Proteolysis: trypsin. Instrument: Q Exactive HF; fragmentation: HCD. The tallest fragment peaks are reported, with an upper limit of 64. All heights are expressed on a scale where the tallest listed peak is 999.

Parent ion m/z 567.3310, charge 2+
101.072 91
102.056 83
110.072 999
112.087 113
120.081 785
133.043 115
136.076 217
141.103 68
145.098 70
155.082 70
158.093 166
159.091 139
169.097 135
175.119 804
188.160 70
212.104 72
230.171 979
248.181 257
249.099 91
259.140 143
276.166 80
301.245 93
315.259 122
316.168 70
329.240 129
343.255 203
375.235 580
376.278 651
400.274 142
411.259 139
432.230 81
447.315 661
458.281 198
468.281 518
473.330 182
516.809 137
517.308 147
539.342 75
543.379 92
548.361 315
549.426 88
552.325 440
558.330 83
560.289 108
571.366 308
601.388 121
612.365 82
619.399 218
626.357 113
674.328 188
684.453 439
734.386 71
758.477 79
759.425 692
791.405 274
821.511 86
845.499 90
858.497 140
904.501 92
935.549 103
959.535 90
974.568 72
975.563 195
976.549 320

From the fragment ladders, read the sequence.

The precursor sits at m/z 567.3310 with charge 2+, so the neutral mass is 1132.647 Da.

Here is the y series, read from the C-terminus and starting from water plus a proton (19.018):
y1 175.119: +156.101 = R
y2 276.166: +101.047 = T
y3 375.235: +99.069 = V
y? 734.386: +359.151 = a gap, left open
y? 791.405: +57.019 = G
Remaining mass between the last y ion and MH+: 342.25 = L/I with the terminal +229.16

b series read N-terminus first; origin at a proton (1.007):
b1 343.255: +342.248 = L/I with the terminal +229.16
b2 400.274: +57.019 = G
b? 759.425: +359.151 = a gap, left open
b? 858.497: +99.072 = V
b? 959.535: +101.038 = T
Gap from the last b ion to MH+ - H2O: 156.11 = R

From these steps alone: [TMT6plex]-LG(359.151 Da)VTR. Each L may be isoleucine.

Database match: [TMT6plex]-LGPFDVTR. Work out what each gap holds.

PFD accounts for the 359.151 gap (calc. 359.148).
Calculated mass 1132.644 Da; observed 1132.647 Da.

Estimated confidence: firm, 99%
Identified fragments:
m/z 175.119: y1
m/z 276.166: y2
m/z 375.235: y3
m/z 734.386: y6
m/z 791.405: y7
m/z 343.255: b1
m/z 400.274: b2
m/z 759.425: b5
m/z 858.497: b6
m/z 959.535: b7
m/z 158.093: y1-NH3
m/z 259.140: y2-NH3
m/z 315.259: a1
m/z 558.330: precursor-H2O(2+)
m/z 112.087: Imm-R-NH3
m/z 120.081: Imm-F
m/z 230.171: whole tag
Probable co-eluting peptide: [TMT6plex]-VELLHNPAFC[Carbamidomethyl]SM[Oxidation]ATAK[TMT6plex] [z=4] - y1 376.278, y2 447.315, b2 458.281, y3 548.361, b3 571.366, y4 619.399, b4 684.453, b5 821.511, b6 935.549